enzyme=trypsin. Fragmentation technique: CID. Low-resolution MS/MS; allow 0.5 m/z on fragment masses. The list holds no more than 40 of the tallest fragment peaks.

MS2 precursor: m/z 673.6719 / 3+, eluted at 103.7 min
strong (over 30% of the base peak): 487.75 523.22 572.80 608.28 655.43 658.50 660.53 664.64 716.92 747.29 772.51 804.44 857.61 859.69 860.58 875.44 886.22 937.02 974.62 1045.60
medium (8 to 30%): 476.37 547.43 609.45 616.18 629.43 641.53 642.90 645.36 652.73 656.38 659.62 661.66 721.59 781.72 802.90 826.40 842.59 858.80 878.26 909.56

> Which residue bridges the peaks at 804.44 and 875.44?
The gap amounts to 71.00; the matching residue is alanine (A) at residue mass 71.04.

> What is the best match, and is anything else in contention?
(ac)-M(ox)NKTDLVNAVAEQADLTK
ID confidence: highly likely, 95%

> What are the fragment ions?
y4+ = 476.37, y5+ = 547.43, y7+ = 804.44, y8+ = 875.44, y9+ = 974.62, b11++ = 608.28, b14++ = 772.51, b17++ = 937.02, b7-H2O+ = 842.59, y9++ or b8++ = 487.75, b9++ or y10++ = 523.22, b10++ or y16+++ = 572.80, y10+ or b9+ = 1045.60

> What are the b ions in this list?
b11, b14 and b17.

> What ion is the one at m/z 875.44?
That's y8+ at m/z 875.44, in other words the last 8 residues (AEQADLTK), charge 1+.